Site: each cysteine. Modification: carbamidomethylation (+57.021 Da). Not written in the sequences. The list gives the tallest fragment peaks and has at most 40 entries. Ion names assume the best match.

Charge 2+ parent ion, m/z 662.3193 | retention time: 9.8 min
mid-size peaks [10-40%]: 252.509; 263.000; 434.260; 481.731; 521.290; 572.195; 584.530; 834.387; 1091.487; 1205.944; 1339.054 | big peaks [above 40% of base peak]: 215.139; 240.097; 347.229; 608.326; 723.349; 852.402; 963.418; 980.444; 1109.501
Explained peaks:
mz,ion
347.229,y2
434.260,y3
521.290,y4
608.326,y5
723.349,y6
852.402,y7
980.444,y8
1109.501,y9
215.139,b2
834.387,y7-H2O
963.418,y8-NH3
481.731,y8-H2O++
1091.487,y9-H2O
Candidate: TLEQEDSSSK[+72.0211]K (more likely than not); else TLEQEDSSSKK[+72.0211] (less likely)
Same sequence; the site is what is uncertain.
From protein: Probable helicase senataxin (SETX, Q7Z333) | Protein positions: 2663-2673 | Taxon: Homo sapiens | Precursor neutral mass: 1322.624 Da

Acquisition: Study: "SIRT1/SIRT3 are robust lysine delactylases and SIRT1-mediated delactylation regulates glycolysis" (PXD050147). Sample organism: Homo sapiens. The sample: strain: HepG2; material: cells; health: hepatoblastoma; genotype: SIRT1 knockout; extract: lysine lactylation peptide enrichment (pan anti-Kla). The sample was digested using trypsin. The peptide ions were fragmented by HCD; the mass spectrometer was Q Exactive HF.